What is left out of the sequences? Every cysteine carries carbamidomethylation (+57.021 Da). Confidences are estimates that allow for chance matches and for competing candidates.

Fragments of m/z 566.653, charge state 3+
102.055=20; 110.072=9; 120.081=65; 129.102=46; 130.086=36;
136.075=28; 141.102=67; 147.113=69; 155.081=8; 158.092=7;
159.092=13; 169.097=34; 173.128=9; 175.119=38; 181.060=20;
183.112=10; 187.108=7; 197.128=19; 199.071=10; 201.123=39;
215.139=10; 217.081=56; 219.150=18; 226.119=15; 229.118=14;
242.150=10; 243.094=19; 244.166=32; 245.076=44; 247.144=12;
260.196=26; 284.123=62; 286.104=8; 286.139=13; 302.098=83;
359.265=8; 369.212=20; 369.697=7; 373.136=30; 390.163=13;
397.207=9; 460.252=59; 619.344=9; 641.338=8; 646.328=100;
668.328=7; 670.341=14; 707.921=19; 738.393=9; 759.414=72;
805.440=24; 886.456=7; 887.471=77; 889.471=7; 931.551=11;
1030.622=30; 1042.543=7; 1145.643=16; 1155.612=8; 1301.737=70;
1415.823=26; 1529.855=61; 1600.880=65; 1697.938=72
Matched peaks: 147.11 is y(1); 260.20 is y(2); 359.27 is y(3); 931.55 is y(8); 1030.62 is y(9); 1145.64 is y(10); 1301.74 is y(12); 707.92 is y(13)²⁺; 1529.86 is y(14); 1600.88 is y(15); 169.10 is b(2); 284.12 is b(3); 397.21 is b(4); 668.33 is b(7); 670.34 is b(13)²⁺; 129.10 is y(1)-H2O; 130.09 is y(1)-NH3; 141.10 is a(2); 369.21 is a(4); 1697.94 is precursor; 286.14 is int(DLG); 102.06 is imm. E
Interpretation: PADLGVDVSSRLEVLK
Probability correct: 99%
Mods: none
Elemental formula: C74H128N20O25
Intensity explained: 42%
Backbone bonds with an ion: 10 of 15
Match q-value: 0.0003
Organism: Danio rerio
Stretches of unproven order: G5-V6, S9-E13

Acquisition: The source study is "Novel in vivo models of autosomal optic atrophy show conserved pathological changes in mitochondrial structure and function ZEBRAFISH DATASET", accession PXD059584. Organism(s): Danio rerio. Experimental condition: material: larval heads. For digestion, trypsin was used. Measured on Q Exactive. Fragments with a clear isotope pattern were recalculated as singly charged ions.